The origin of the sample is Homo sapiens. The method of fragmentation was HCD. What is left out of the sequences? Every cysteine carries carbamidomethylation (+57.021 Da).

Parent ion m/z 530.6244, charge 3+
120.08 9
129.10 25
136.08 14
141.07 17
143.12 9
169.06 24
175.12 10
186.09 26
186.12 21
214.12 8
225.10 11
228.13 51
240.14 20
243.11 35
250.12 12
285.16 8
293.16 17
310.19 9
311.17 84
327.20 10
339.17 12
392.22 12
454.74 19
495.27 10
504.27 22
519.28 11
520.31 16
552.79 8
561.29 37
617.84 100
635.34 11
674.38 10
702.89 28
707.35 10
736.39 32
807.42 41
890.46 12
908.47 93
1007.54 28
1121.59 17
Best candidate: ANGILNVTATDKSTGK
Confidence in the match: 0.99
Explained intensity: 77%
Backbone bonds with an ion: 11 of 15
Neutral mass: 1588.851 Da
Stretches of unproven order: A1-N2, S13-K16
Identified fragments: y1-H2O (129.10), b2-NH3 (169.06), b2 (186.09), y2-H2O (186.12), int NV (214.12), b3-H2O (225.10), int LN (228.13), b3 (243.11), int NGI (285.16), int LNV (327.20), b4-NH3 (339.17), y4 (392.22), y9++ (454.74), y10-H2O++ (495.27), y10++ (504.27), y5 (520.31), y11-NH3++ (552.79), y11++ (561.29), y12++ (617.84), y6 (635.34), y13++ (674.38), y14++ (702.89), y7 (736.39), y8 (807.42), y9-H2O (890.46), y9 (908.47), y10 (1007.54), y11 (1121.59)